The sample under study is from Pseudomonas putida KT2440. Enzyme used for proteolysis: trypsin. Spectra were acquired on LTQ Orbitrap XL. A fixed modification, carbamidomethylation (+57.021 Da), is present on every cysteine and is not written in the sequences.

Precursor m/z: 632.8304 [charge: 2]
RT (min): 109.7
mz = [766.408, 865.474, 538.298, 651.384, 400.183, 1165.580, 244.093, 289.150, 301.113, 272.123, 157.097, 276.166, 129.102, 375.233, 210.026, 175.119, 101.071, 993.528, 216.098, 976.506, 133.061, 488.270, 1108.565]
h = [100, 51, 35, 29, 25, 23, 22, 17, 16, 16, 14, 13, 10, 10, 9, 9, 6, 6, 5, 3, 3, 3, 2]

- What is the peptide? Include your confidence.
  - VGDQVDIYVTR (99%)

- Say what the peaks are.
  101.071 (imm. Q), 129.102 (a2), 157.097 (b2), 175.119 (y1), 216.098 (internal DQ-CO), 244.093 (internal DQ), 272.123 (b3), 276.166 (y2), 301.113 (internal GDQ), 375.233 (y3), 400.183 (b4), 488.270 (y8-H2O++), 538.298 (y4), 651.384 (y5), 766.408 (y6), 865.474 (y7), 976.506 (y8-NH3), 993.528 (y8), 1108.565 (y9), 1165.580 (y10)

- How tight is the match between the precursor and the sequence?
  The theoretical value, m/z 632.8302, yields a relative error of +0.3 ppm.

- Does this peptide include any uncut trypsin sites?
  Zero.

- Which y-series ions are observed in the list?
  y1, y2, y3, y4, y5, y6, y7, y8, y9 and y10.